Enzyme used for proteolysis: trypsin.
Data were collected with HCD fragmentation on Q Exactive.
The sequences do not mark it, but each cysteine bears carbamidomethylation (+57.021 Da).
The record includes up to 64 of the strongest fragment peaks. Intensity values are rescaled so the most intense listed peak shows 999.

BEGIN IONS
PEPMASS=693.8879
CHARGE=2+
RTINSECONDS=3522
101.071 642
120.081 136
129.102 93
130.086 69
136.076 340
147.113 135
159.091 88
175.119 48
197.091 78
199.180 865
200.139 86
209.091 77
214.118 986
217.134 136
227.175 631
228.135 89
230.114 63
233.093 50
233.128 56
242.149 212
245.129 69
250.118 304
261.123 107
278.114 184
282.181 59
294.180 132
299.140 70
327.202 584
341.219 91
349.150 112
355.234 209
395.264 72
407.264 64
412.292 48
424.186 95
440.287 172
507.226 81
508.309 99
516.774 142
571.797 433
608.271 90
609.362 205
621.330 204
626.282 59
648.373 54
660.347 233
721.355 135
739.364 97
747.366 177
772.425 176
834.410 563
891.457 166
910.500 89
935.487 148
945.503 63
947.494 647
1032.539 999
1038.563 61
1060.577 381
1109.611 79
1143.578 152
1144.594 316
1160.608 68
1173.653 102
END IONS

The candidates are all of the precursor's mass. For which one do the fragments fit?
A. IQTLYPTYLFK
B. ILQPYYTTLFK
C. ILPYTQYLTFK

Final answer: B, ILQPYYTTLFK. Count of matched b and y ions: 4 for A, 12 for B and 5 for C.

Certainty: 99%
Fragment assignments: y8 at 1032.539; a2 at 199.180; immonium Q at 101.071; b2 at 227.175; y9-H2O++ at 571.797; immonium Y at 136.076; b3 at 355.234; y5 at 609.362; y6 at 772.425; y9-NH3 at 1143.578; y7 at 935.487; y8++ at 516.774; immonium F at 120.081; y1 at 147.113; y2 at 294.180; y4 at 508.309; int(PYYTTL) at 739.364; int(PYY) at 424.186; y1-H2O at 129.102; y1-NH3 at 130.086; y9 at 1160.608; y3 at 407.264; int(PYYTT) at 626.282